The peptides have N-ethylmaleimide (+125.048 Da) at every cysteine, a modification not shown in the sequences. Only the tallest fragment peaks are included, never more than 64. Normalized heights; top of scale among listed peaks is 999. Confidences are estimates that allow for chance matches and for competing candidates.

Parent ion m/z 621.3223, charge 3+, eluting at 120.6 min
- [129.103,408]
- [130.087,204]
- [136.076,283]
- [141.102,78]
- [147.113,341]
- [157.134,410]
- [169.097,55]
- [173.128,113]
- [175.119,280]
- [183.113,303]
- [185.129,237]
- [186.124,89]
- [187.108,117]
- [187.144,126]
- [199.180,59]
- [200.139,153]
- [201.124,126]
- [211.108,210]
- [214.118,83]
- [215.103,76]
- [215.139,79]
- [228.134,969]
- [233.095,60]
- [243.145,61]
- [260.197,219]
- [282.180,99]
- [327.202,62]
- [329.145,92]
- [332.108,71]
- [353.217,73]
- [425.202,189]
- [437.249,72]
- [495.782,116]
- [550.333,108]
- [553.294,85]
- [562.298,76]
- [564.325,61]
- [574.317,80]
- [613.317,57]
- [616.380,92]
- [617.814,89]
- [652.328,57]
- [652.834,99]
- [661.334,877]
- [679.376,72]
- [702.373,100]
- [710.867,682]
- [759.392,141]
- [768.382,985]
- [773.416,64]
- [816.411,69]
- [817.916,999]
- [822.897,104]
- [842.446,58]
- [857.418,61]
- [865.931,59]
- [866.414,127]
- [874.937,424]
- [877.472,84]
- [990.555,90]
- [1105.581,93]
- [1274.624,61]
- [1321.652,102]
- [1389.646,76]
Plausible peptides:
1) LNVDVSEDISSRESAIK	confident
Modified residues: none; Elemental formula: C77H132N22O31; Precursor error: +1.2 ppm; Matched intensity: 75%; Bond coverage: 11 of 16; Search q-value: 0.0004; Source protein: Eukaryotic translation initiation factor 4G1, isoform B (eIF4G1, A8DZ29); Location: 796-812; Measured neutral mass: 1860.945 Da; Order not fixed by the main ion series: S10-A15
What each peak is:
- [129.103,408] y1-H2O
- [130.087,204] y1-NH3
- [136.076,283] unknown
- [141.102,78] unknown
- [147.113,341] y1
- [157.134,410] internal AI-CO
- [169.097,55] internal VS-H2O
- [173.128,113] unknown
- [175.119,280] unknown
- [183.113,303] unknown
- [185.129,237] internal AI
- [186.124,89] internal NV-CO
- [187.108,117] internal VS
- [187.144,126] unknown
- [199.180,59] unknown
- [200.139,153] a2
- [201.124,126] y4-NH3++
- [211.108,210] b2-NH3
- [214.118,83] internal NV
- [215.103,76] internal VD
- [215.139,79] unknown
- [228.134,969] b2
- [233.095,60] unknown
- [243.145,61] unknown
- [260.197,219] y2
- [282.180,99] unknown
- [327.202,62] b3
- [329.145,92] internal NVD
- [332.108,71] internal SED
- [353.217,73] unknown
- [425.202,189] b4-NH3
- [437.249,72] unknown
- [495.782,116] y9++
- [550.333,108] unknown
- [553.294,85] y10++
- [562.298,76] unknown
- [564.325,61] unknown
- [574.317,80] unknown
- [613.317,57] unknown
- [616.380,92] unknown
- [617.814,89] y11++
- [652.328,57] y12-H2O++
- [652.834,99] unknown
- [661.334,877] y12++
- [679.376,72] unknown
- [702.373,100] unknown
- [710.867,682] y13++
- [759.392,141] unknown
- [768.382,985] y14++
- [773.416,64] y7-NH3
- [816.411,69] unknown
- [817.916,999] y15++
- [822.897,104] unknown
- [842.446,58] unknown
- [857.418,61] unknown
- [865.931,59] y16-H2O++
- [866.414,127] y16-NH3++
- [874.937,424] y16++
- [877.472,84] y8
- [990.555,90] y9
- [1105.581,93] y10
- [1274.624,61] unknown
- [1321.652,102] y12
- [1389.646,76] unknown

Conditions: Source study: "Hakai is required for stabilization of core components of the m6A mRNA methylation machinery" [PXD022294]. Sampled organism(s): Drosophila melanogaster. Recorded for this sample: strain: S2R+; material: cells; genotype: control knockdown (lacZ dsRNA). Protein digestion was performed with trypsin. The instrument was Q Exactive Plus, and the fragmentation method was HCD.